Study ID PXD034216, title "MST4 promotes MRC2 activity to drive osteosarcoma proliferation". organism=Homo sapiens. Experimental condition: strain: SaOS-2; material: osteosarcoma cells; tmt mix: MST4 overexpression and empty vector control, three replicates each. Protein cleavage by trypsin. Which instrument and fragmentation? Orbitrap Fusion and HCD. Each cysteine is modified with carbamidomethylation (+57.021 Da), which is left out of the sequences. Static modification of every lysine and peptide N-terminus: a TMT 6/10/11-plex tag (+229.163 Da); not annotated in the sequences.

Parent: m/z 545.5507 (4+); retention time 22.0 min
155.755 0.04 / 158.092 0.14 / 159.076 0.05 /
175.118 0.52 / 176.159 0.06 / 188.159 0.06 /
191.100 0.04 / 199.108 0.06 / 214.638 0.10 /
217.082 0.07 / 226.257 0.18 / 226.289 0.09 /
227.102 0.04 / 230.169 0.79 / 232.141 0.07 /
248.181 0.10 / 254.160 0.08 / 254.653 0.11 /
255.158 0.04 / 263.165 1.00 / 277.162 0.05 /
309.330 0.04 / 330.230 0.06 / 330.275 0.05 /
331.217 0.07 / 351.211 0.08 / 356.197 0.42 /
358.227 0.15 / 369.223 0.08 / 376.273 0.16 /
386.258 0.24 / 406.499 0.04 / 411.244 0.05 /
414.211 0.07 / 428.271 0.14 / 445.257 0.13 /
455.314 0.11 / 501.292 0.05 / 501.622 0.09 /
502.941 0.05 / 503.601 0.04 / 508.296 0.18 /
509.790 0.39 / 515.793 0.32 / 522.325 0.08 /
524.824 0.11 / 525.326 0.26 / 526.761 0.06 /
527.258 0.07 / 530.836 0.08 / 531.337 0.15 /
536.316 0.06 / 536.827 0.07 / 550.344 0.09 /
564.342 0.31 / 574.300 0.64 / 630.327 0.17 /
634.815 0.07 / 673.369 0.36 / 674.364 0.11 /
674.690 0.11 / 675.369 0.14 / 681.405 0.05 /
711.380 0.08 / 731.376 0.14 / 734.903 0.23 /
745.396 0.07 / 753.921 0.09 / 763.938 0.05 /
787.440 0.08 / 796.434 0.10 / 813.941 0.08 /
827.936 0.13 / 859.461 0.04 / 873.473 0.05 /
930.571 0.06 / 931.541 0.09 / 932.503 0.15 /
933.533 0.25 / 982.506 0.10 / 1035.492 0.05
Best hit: QSEVPKPEDGEPPRR (confidence 99%)
PTMs: only the fixed ones | Elemental formula: C88[13C]8H157N25[15N]2O30 | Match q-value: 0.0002 | Taxon: Homo sapiens | Stretches of unproven order: P5-K6, P7-D9, G10-E11
What each peak is:
y1: 175.118
y2: 331.217
y3: 428.271
y3^2: 214.638
y4: 525.326
y4^2: 263.165
y6: 711.380
y6^2: 356.197
y9^2: 526.761
y11^2: 753.921
y11^3: 502.941
b1: 358.227
b2: 445.257
b3: 574.300
b4: 673.369
b6^2: 564.342
b9^2: 734.903
b11^2: 827.936
y1-NH3: 158.092
y3-NH3: 411.244
y4-NH3: 508.296
y4-NH3^2: 254.653
y9-NH3: 1035.492
y11-NH3^2: 745.396
y13-NH3^2: 859.461
a1: 330.230
internal PE-CO: 199.108
internal SE: 217.082
internal PE: 227.102
internal PR: 254.160
internal PPR: 351.211
internal PK: 455.314
internal PKPED: 796.434
tag ion: 230.169
y9^2+i: 527.258